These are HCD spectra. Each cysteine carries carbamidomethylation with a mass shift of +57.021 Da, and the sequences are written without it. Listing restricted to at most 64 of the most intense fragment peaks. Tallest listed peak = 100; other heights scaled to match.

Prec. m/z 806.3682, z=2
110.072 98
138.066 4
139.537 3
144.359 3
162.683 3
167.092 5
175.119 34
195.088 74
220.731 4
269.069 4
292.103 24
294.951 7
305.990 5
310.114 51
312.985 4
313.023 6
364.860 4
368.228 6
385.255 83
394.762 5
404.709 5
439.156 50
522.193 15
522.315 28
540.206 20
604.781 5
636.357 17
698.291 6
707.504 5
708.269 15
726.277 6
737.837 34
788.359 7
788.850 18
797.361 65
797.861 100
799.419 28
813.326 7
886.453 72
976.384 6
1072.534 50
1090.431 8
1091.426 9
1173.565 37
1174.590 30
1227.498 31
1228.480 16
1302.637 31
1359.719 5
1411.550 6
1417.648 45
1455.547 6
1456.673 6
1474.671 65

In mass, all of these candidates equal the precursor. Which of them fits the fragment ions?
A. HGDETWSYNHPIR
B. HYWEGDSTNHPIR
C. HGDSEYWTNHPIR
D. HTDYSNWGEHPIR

Choice A (HGDETWSYNHPIR). Matched b and y ions per candidate: 20 for A, 9 for B, 13 for C and 7 for D.

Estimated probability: 0.99
Ion assignments: H immonium 110.072 | a2 167.092 | y1 175.119 | b2 195.088 | b3-H2O 292.103 | b3 310.114 | y3-NH3 368.228 | y3 385.255 | b4 439.156 | b5-H2O 522.193 | y4 522.315 | b5 540.206 | y5 636.357 | a6 698.291 | b6-H2O 708.269 | b6 726.277 | y12++ 737.837 | precursor-H2O++ 797.361 | precursor-NH3++ 797.861 | y6 799.419 | b7 813.326 | y7 886.453 | b8 976.384 | y8 1072.534 | b9 1090.431 | b9 isotope 1091.426 | y9 1173.565 | y10 1302.637 | y11 1417.648 | y12-H2O 1456.673 | y12 1474.671